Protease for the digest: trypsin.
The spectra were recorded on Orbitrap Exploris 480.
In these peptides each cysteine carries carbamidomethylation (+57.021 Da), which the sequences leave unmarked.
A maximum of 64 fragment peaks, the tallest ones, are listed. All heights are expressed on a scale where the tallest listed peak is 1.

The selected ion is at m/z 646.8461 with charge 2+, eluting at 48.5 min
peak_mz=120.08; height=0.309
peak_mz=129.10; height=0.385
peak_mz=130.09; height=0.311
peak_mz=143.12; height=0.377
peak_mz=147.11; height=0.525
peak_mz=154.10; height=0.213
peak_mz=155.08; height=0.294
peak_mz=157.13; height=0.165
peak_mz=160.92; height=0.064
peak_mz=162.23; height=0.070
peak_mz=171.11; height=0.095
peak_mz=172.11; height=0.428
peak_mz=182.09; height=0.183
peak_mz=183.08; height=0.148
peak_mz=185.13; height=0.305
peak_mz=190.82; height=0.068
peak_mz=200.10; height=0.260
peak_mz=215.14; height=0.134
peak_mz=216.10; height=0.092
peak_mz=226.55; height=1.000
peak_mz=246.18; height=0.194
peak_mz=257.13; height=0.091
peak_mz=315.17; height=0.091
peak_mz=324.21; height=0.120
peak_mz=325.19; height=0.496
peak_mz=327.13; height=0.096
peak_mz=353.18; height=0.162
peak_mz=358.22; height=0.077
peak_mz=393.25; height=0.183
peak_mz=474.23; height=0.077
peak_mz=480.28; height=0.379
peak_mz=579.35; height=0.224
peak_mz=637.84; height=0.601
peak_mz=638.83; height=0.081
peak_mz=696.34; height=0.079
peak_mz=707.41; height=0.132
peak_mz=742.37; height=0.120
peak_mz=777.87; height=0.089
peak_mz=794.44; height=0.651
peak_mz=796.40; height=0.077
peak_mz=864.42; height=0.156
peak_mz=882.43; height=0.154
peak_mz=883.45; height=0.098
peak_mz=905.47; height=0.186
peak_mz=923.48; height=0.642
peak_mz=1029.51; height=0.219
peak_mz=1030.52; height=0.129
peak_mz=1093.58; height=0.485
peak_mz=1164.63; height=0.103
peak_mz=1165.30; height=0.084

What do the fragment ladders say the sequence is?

Precursor: m/z 646.8461; charge: 2+; neutral mass: 1291.678 Da.

y fragments, read from the C-terminus, starting with one water and one proton (19.018):
y1 147.11: +128.09 = K
y2 246.18: +99.07 = V
y3 393.25: +147.07 = F
y4 480.28: +87.03 = S
y5 579.35: +99.07 = V
y6 707.41: +128.06 = Q
y7 794.44: +87.03 = S
y8 923.48: +129.04 = E
y10 1093.58: +170.10 = a gap that could be A + V, or G + L/I
y11 1164.63: +71.05 = A
Step from the last y ion to MH+: 128.05 = Q

b series, N-terminal residue first, counted from a proton (1.007):
b2 200.10: +199.09 = a gap that could be A + Q
b3 257.13: +57.03 = G

Joining the ladders at b 257.13 and y 923.48: 113.08 = L/I

Matched peptide: QAGLESQVSFVK. Calculated mass: 1291.677 Da. The steps do not tell L from I, so the letters chosen there are not shown by the ladders.

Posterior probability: 99%
Matched peaks: 147.11 y(1), 246.18 y(2), 393.25 y(3), 480.28 y(4), 579.35 y(5), 707.41 y(6), 794.44 y(7), 923.48 y(8), 1093.58 y(10), 1164.63 y(11), 200.10 b(2), 257.13 b(3), 129.10 y(1)-H2O, 130.09 y(1)-NH3, 905.47 y(8)-H2O, 182.09 b(2)-H2O, 183.08 b(2)-NH3, 353.18 b(4)-NH3, 696.34 b(7)-H2O, 796.40 b(8)-NH3, 882.43 b(9)-H2O, 1029.51 b(10)-H2O, 172.11 a(2), 637.84 precursor-H2O²⁺, 143.12 internal GL-CO, 171.11 internal GL, 216.10 internal SQ, 315.17 internal SQV, 120.08 imm(F)